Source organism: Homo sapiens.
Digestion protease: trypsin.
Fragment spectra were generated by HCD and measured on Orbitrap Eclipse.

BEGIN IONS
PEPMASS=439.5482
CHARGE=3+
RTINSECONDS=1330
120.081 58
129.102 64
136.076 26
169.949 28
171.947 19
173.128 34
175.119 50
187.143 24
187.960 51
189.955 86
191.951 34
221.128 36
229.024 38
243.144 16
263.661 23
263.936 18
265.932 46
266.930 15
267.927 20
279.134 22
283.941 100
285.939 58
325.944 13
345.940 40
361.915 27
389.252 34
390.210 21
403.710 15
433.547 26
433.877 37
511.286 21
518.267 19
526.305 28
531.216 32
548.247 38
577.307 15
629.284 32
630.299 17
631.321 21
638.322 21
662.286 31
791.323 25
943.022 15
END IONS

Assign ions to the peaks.
175.119 -> y1; 389.252 -> y3; 526.305 -> y4; 263.661 -> y4++; 548.247 -> b4; 662.286 -> b5; 791.323 -> b6; 638.322 -> y5-NH3; 531.216 -> b4-NH3; 433.547 -> prec-H2O+++; 433.877 -> prec-NH3+++; 120.081 -> immonium F

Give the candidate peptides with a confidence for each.
RFEDNEHTLR
ID confidence: near certain
Other contenders: none close

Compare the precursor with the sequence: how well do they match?
Calc. m/z 439.5496, error -3.1 ppm.